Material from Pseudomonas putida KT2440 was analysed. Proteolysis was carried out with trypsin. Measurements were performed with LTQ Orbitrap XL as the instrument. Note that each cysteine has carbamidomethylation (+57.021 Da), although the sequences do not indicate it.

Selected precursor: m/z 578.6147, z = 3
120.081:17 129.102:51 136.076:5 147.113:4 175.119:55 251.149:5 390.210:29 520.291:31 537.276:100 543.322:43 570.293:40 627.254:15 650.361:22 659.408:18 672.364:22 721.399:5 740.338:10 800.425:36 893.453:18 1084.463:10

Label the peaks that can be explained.
y1+ +R: 175.12
y3+ +SQ: 390.21
y4+ +F: 537.28
y5+ +L: 650.36
y6+ +A: 721.40
y8+ +GD: 893.45
b2+ +LH: 251.15
b5+ +SEC: 627.25
b6+ +L: 740.34
b10+: 1084.46
immonium F: 120.08

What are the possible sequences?
LHSECLTGDALFSQR (prob. 99%)

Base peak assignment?
That's y4+ at m/z 537.276, in other words the last 4 residues (FSQR), charge 1+.